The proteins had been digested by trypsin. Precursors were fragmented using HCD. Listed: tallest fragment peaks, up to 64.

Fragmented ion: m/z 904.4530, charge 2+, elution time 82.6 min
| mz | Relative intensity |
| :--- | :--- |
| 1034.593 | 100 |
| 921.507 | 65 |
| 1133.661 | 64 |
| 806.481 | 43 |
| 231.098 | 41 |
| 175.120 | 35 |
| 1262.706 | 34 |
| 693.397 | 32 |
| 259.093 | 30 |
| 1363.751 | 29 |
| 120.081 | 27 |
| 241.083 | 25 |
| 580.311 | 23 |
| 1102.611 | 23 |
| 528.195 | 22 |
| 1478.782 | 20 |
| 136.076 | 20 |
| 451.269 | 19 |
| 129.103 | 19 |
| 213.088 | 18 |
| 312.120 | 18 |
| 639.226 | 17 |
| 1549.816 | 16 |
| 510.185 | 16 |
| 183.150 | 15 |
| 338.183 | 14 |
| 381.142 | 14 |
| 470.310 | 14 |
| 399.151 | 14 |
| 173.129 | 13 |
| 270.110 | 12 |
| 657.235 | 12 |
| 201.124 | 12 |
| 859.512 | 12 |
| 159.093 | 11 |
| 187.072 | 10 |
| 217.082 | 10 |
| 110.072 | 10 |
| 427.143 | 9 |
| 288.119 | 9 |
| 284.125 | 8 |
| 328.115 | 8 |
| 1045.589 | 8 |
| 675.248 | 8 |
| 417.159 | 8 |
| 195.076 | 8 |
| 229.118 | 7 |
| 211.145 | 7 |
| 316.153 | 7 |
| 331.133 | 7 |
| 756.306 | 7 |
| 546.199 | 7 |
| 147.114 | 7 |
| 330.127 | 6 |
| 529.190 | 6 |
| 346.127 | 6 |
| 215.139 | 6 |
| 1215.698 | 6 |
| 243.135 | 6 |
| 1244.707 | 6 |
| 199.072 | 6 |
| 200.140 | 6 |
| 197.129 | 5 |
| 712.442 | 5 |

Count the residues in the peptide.
Residue count: 15.

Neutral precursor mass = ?
Applying (m/z − 1.00728) × 2 yields 1806.891 Da.

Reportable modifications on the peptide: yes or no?
Nope.

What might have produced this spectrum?
EEADTEVLDILELYR
P(correct): 99%

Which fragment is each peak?
136.076	Y immonium
175.120	y1
187.072	int AD
199.072	int DT-H2O
201.124	int EV-CO
215.139	int LE-CO
217.082	int DT
229.118	int EV
231.098	a2
241.083	b2-H2O
243.135	int LE
259.093	b2
270.110	int ADT-H2O
288.119	int ADT
312.120	b3-H2O
328.115	int DTE-H2O
330.127	b3
338.183	y2
346.127	int DTE
427.143	b4-H2O
451.269	y3
528.195	b5-H2O
580.311	y4
657.235	b6-H2O
675.248	b6
693.397	y5
756.306	b7-H2O
806.481	y6
921.507	y7
1034.593	y8
1133.661	y9
1262.706	y10
1363.751	y11
1478.782	y12
1549.816	y13